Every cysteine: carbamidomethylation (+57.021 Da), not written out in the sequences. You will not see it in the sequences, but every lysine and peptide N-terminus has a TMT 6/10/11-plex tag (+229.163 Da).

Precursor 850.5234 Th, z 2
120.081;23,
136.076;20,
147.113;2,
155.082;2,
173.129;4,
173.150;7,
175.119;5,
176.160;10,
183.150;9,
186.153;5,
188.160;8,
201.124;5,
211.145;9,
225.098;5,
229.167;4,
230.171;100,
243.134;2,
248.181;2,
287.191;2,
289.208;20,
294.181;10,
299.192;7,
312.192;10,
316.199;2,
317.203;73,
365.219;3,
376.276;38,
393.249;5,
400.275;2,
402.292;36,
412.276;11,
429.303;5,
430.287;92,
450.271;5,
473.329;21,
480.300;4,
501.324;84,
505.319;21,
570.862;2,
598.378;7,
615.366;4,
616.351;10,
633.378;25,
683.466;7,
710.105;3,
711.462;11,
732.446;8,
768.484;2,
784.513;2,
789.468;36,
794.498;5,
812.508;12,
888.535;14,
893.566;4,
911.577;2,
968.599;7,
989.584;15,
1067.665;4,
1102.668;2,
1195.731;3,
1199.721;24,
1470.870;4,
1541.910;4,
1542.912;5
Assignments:
* 376.276 = y1 +K
* 505.319 = y2 +E
* 633.378 = y3 +Q
* 732.446 = y4 +V
* 789.468 = y5 +G
* 888.535 = y6 +V
* 989.584 = y7 +T
* 1102.668 = y8 +L
* 1199.721 = y9 +P
* 317.203 = b1 +S
* 430.287 = b2 +L
* 501.324 = b3 +A
* 598.378 = b4 +P
* 711.462 = b5 +L
* 812.508 = b6 +T
* 911.577 = b7 +V
* 968.599 = b8 +G
* 1067.665 = b9 +V
* 1195.731 = b10 +Q
* 615.366 = y3-H2O
* 616.351 = y3-NH3
* 412.276 = b2-H2O
* 794.498 = b6-H2O
* 893.566 = b7-H2O
* 289.208 = a1
* 402.292 = a2
* 473.329 = a3
* 683.466 = a5
* 784.513 = a6
* 173.129 = internal TV-CO
* 183.150 = internal PL-CO
* 201.124 = internal TV
* 211.145 = internal PL
* 294.181 = internal PLT-H2O
* 312.192 = internal PLT
* 230.171 = tag ion
Leading candidate: SLAPLTVGVQEK
ID confidence: almost certain
Mods: only the fixed ones
Molecular formula: C71[13C]8H136N16[15N]2O22
Error: +2.2 ppm
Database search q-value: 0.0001
Protein's organism: Mus musculus
Residues the ladder does not order: none

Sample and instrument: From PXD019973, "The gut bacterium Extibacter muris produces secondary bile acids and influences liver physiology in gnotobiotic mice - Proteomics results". The sample material stems from Mus musculus. Sample conditions: material: liver. The protease used was trypsin. Instrument of acquisition: Q Exactive HF.